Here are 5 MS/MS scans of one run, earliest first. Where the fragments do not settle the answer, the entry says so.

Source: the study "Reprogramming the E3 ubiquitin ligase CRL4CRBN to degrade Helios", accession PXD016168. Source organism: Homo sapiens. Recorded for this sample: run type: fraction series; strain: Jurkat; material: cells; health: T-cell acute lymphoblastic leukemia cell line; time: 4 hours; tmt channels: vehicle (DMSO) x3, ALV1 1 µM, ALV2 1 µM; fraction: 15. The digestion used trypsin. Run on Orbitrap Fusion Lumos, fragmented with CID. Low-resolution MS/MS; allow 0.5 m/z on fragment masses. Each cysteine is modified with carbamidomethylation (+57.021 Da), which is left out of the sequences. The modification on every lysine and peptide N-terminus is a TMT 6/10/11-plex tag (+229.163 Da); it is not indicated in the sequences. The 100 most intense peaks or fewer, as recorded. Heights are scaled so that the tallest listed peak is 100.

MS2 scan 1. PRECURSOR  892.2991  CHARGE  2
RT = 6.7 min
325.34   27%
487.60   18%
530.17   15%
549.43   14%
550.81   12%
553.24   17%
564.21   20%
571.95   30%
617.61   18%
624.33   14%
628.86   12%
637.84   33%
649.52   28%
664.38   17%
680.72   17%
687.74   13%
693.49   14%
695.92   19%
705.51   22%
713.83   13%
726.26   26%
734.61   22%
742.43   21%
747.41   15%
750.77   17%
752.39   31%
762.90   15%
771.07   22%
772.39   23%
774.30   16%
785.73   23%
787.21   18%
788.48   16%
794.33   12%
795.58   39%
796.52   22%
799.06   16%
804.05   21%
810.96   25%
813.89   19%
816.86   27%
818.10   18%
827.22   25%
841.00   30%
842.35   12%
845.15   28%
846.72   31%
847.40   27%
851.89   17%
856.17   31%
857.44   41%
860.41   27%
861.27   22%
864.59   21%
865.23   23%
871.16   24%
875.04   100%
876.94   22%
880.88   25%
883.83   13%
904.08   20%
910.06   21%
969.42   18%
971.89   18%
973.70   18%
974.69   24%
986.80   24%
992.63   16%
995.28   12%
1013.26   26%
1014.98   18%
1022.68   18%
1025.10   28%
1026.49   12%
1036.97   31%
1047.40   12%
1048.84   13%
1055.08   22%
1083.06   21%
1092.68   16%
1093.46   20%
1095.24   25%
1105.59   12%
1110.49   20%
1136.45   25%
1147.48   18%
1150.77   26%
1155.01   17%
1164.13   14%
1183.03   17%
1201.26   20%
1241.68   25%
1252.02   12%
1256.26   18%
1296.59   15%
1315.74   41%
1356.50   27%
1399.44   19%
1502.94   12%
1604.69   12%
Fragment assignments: -
Sequences that fit: no peptide assigned
Neutral mass: 1782.584 Da

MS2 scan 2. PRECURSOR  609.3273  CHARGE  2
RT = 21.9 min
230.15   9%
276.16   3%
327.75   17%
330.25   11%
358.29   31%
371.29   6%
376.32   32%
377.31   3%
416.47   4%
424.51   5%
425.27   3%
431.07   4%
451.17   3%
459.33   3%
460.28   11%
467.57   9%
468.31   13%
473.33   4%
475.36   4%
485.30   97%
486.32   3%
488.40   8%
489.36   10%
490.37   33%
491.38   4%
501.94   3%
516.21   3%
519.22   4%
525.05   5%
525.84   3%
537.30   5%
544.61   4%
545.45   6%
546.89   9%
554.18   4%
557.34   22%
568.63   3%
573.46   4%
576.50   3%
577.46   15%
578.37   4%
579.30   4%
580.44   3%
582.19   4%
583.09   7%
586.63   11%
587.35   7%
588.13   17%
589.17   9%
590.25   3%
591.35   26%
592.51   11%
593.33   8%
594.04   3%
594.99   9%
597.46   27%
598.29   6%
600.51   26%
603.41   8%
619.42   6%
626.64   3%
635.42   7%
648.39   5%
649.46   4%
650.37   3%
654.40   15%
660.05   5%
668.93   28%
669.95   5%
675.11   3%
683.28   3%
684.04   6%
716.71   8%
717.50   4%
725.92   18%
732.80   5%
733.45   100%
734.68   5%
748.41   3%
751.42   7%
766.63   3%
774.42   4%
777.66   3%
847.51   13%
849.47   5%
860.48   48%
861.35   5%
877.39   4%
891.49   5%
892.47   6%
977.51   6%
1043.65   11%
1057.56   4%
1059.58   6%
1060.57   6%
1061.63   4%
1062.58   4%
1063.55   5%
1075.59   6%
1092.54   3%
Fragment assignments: 733.45: b4, 485.30: y4, 860.48: y7, 358.29: b1, 847.51: b5, 468.31: y4-NH3, 1043.65: b7, 330.25: a1, 371.29: y3, 861.35: y7 M+1, 486.32: y4 M+1
Sequences that fit:
* QPYDNPVR | 0.55
Neutral mass: 1216.640 Da

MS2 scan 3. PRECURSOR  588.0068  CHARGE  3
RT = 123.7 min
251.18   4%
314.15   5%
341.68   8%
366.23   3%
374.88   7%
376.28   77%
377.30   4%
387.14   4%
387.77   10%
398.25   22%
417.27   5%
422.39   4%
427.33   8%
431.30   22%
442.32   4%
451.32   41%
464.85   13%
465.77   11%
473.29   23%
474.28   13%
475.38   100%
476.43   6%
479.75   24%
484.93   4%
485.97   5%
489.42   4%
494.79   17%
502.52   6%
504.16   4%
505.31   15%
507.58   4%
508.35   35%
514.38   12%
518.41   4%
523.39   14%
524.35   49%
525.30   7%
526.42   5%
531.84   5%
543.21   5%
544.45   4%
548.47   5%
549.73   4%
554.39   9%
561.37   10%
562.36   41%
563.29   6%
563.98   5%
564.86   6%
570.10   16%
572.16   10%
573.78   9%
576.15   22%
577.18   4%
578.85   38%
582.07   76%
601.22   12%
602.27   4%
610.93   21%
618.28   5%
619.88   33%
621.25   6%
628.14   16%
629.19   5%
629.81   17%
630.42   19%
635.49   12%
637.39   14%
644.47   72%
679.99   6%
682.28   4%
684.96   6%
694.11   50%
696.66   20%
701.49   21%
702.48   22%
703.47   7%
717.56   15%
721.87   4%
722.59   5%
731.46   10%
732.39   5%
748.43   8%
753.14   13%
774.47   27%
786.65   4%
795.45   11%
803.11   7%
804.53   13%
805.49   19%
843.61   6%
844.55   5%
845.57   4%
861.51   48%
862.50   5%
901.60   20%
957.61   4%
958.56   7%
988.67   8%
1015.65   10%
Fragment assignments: -
Sequences that fit: not identified
Neutral mass: 1760.999 Da

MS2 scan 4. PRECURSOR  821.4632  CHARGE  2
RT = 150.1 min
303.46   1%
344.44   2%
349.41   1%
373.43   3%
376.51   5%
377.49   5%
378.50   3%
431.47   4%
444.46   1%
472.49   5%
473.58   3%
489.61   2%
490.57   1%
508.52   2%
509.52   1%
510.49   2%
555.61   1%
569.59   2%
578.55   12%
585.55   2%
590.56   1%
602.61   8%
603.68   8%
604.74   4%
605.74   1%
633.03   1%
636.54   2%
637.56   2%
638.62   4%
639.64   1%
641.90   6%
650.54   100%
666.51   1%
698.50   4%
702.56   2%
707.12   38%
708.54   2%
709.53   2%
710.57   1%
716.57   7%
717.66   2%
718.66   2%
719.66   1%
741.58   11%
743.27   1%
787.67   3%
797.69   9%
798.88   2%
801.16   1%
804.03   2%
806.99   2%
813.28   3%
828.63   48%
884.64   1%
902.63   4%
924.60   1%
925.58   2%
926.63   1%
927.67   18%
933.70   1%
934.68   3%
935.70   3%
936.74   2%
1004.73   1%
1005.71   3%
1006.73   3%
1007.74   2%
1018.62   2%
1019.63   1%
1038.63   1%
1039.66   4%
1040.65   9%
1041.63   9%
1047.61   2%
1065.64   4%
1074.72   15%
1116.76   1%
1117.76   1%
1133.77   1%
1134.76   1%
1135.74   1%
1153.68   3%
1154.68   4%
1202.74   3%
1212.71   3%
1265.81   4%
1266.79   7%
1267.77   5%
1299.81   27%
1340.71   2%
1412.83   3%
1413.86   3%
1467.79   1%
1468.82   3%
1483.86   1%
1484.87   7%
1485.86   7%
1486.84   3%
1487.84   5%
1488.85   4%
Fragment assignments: -
Sequences that fit: unidentified
Neutral mass: 1640.912 Da

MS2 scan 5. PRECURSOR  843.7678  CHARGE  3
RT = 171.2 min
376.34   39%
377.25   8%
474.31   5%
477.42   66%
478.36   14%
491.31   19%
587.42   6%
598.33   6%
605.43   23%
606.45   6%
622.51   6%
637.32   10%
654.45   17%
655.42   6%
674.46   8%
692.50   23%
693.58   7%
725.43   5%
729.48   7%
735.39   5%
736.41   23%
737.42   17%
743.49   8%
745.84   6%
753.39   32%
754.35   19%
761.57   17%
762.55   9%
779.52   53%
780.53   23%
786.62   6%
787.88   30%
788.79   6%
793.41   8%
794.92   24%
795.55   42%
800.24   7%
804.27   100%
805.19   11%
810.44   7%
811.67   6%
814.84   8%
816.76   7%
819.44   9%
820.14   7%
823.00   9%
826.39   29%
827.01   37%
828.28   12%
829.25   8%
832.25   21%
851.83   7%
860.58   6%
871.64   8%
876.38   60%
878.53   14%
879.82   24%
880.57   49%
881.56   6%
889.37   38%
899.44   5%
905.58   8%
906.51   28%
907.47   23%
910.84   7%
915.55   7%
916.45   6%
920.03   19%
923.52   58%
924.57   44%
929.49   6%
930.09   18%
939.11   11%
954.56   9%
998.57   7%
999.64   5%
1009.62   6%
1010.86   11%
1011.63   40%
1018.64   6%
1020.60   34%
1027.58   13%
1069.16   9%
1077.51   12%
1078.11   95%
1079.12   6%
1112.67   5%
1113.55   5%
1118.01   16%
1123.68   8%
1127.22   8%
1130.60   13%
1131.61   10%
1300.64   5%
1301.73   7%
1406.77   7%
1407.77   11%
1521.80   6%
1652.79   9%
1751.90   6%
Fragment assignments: -
Sequences that fit: no peptide assigned
Neutral mass: 2528.282 Da